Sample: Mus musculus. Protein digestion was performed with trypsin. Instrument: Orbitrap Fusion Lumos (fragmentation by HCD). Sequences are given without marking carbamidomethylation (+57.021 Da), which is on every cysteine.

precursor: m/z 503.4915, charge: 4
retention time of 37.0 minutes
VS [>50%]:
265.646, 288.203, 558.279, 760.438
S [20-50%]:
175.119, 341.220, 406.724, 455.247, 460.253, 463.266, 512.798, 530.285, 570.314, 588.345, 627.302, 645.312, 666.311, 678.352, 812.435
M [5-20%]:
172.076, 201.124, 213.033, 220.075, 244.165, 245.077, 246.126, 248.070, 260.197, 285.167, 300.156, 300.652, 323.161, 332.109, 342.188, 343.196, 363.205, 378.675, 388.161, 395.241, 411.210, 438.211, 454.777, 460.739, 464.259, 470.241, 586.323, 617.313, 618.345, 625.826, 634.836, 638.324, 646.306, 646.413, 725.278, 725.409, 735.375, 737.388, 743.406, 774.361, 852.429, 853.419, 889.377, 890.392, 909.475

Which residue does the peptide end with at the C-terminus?
Residue: arginine (R).

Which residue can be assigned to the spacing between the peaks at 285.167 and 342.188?
The match is glycine (G): gap 57.021, residue mass 57.021.

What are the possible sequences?
RQGS[+79.9663]FSEDVISHKGDLR
Posterior probability: 99%

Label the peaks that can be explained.
175.119 y1; 288.203 y2; 460.253 y4; 588.345 y5; 725.409 y6; 363.205 y6^2+; 812.435 y7; 406.724 y7^2+; 463.266 y8^2+; 512.798 y9^2+; 570.314 y10^2+; 634.836 y11^2+; 678.352 y12^2+; 285.167 b2; 342.188 b3; 625.826 y11-18^2+; 411.210 b4-98; 558.279 b5-98; 645.312 b6-98; 725.278 b6-18; 323.161 b6-98^2+; 774.361 b7-98; 889.377 b8-98; 201.124 internal IS; 245.077 internal ED; 332.109 internal SED; 438.211 internal HKGD

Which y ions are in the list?
y1, y2, y4, y5, y6, y7, y8, y9, y10, y11 and y12.

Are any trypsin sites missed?
The count is 2, after R1 and K13.